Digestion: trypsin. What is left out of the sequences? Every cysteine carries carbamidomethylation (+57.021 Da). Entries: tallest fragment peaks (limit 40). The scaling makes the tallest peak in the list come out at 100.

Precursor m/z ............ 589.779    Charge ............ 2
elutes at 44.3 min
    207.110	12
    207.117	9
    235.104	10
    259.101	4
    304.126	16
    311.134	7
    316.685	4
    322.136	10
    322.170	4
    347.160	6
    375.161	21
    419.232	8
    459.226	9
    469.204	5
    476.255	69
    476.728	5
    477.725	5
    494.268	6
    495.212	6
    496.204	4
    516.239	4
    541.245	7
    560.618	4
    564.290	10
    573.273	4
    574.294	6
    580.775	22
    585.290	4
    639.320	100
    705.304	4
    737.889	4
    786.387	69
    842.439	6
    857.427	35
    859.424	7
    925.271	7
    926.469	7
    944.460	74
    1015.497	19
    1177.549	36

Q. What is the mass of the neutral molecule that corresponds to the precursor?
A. It is 1177.543 Da, since (m/z − 1.00728) × 2 gives that value.

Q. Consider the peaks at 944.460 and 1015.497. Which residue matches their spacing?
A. Between the peaks lies a gap of 71.037, matching alanine (A), for which the residue mass is 71.037.

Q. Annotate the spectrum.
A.
- 419.23: y3 +PFR
- 476.26: y4 +G
- 639.32: y5 +Y
- 786.39: y6 +F
- 857.43: y7 +A
- 944.46: y8 +S
- 1015.50: y9 +A
- 235.10: b2 +YA
- 322.14: b3 +S
- 459.23: y4-NH3
- 926.47: y8-H2O
- 304.13: b3-H2O
- 375.16: b4-H2O
- 207.11: a2
- 580.78: precursor-H2O(2+)
- 311.13: internal FY
- 469.20: internal SAFY

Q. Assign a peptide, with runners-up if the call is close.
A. {"YASAFYGPFR": "99%"}

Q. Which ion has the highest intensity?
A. The annotation at m/z 639.320 is y5, which stands for the last 5 residues (YGPFR), charge 1+.

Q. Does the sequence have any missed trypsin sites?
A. No missed sites.

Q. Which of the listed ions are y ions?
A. y3, y4, y5, y6, y7, y8 and y9.

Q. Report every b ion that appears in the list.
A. b2 and b3.